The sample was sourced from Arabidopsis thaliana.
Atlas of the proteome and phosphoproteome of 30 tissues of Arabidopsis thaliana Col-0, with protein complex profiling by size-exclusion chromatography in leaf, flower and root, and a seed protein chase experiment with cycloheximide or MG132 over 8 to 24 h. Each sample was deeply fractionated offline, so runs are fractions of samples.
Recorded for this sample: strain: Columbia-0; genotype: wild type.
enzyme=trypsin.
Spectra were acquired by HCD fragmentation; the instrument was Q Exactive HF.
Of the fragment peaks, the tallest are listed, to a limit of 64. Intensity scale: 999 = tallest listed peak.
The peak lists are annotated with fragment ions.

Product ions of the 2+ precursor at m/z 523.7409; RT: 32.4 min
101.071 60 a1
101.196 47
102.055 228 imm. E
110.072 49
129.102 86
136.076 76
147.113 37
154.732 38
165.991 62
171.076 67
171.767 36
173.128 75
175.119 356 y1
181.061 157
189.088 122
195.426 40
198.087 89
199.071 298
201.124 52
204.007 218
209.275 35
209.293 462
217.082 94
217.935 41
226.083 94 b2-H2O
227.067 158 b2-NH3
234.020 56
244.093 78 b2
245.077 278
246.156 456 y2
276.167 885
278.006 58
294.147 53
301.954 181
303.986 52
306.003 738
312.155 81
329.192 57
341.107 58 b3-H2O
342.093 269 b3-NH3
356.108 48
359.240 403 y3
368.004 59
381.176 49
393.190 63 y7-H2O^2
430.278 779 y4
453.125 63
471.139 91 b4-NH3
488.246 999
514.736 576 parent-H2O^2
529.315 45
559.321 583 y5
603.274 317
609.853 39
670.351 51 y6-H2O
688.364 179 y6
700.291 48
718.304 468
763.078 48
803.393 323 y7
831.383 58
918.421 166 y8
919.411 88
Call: QDDEEALAR
Estimated confidence: 99%
Theoretical neutral mass: 1045.4676 Da
Share of listed intensity explained: 42%
Residues the ladder does not order: none
Probably co-isolated: ESLDDPDTR (2+, m/z 524.23): b2 217.082, y2 276.167, y4 488.246, y5 603.274, y6 718.304, y7 831.383